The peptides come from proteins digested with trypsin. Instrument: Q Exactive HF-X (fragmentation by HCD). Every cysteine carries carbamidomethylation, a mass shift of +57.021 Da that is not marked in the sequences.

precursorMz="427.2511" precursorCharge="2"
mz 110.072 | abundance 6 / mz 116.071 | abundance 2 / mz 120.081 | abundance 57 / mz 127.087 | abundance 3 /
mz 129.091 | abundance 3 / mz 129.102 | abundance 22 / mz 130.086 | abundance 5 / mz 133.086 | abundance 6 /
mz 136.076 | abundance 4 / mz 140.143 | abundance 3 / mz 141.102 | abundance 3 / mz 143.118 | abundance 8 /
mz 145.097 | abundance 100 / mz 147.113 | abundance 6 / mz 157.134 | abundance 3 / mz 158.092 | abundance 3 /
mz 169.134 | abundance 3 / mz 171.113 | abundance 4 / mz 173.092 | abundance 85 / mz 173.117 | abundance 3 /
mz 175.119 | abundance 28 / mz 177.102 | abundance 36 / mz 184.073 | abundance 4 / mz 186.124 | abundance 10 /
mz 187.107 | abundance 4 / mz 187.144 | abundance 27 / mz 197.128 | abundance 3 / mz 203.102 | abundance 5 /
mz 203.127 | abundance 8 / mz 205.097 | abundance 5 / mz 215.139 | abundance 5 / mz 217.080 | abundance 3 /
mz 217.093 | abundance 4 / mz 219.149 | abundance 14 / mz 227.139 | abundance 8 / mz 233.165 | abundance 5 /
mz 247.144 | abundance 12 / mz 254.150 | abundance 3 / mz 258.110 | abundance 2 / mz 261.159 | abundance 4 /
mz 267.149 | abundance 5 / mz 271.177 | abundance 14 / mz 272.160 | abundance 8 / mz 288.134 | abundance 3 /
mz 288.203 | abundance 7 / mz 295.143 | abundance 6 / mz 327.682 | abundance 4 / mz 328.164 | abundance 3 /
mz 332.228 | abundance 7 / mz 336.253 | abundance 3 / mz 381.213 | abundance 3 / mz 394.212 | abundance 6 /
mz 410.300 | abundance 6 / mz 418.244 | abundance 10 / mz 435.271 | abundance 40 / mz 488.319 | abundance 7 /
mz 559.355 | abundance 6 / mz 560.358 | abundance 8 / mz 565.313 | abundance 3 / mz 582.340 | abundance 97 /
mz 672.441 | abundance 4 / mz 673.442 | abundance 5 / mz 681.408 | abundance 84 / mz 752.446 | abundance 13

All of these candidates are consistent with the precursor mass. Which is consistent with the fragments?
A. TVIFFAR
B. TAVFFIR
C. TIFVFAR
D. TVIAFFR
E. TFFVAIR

Final answer: B, TAVFFIR. Matched b and y ions per candidate: 2 for A, 8 for B, 3 for C, 2 for D and 3 for E.

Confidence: almost certain, 99%
Matched peaks: {"y1": 175.119, "y2": 288.203, "y3": 435.271, "y4": 582.340, "y5": 681.408, "y6": 752.446, "b2": 173.092, "b3": 272.160, "y1-NH3": 158.092, "y2-NH3": 271.177, "y4-NH3": 565.313, "b3-H2O": 254.150, "a2": 145.097, "parent-H2O++": 418.244, "internal AV-CO": 143.118, "internal AV": 171.113, "internal VF-CO": 219.149, "internal FI-CO": 233.165, "internal VF": 247.144, "internal FI": 261.159, "internal FF-CO": 267.149, "internal FF": 295.143, "internal VFF": 394.212, "imm. F": 120.081}